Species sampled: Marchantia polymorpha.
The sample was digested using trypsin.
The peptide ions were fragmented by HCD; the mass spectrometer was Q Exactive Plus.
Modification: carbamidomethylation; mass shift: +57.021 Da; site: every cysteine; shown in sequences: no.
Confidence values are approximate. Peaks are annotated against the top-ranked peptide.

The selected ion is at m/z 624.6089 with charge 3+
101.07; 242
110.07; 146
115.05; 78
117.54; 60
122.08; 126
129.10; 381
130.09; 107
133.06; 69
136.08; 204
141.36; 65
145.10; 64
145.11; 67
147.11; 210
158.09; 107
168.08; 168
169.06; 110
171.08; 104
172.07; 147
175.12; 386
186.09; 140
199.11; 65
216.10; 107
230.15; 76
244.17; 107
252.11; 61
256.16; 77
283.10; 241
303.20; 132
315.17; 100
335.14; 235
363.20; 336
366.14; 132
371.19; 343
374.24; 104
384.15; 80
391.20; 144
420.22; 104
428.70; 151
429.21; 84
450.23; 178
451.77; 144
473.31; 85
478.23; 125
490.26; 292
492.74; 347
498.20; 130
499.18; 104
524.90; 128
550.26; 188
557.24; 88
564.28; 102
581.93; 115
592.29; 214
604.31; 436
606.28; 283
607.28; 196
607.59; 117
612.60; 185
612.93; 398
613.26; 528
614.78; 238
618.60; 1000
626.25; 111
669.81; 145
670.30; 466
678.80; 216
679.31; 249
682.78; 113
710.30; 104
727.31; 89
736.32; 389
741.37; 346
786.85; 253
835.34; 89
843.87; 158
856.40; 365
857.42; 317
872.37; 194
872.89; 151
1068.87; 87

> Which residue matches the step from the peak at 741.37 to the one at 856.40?
For a gap of 115.03, the match is aspartate (D), with residue mass 115.03.

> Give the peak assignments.
175.12 [y1 +R], 391.20 [y3 +SE], 490.26 [y4 +V], 604.31 [y5 +N], 741.37 [y6 +H], 371.19 [y6++], 856.40 [y7 +D], 428.70 [y7++], 492.74 [y8++ +K], 550.26 [y9++ +D], 614.78 [y10++ +E], 678.80 [y11++ +Q], 736.32 [y12++ +D], 786.85 [y13++ +T], 524.90 [y13+++], 843.87 [y14++ +N], 872.37 [y15++ +G], 186.09 [b2 +QG], 669.81 [y11-H2O++], 670.30 [y11-NH3++], 727.31 [y12-H2O++], 835.34 [y14-NH3++], 168.08 [b2-H2O], 169.06 [b2-NH3], 283.10 [b3-NH3], 384.15 [b4-NH3], 498.20 [b5-H2O], 499.18 [b5-NH3], 626.25 [b6-H2O], 682.78 [b12-H2O++], 101.07 [a1], 158.09 [a2], 618.60 [precursor-H2O+++], 172.07 [internal-GN], 216.10 [internal-NT], 252.11 [internal-HN], 110.07 [imm H], 679.31 [y11++ M+1]

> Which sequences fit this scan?
QGNTDQEDKDHNVSER - near certain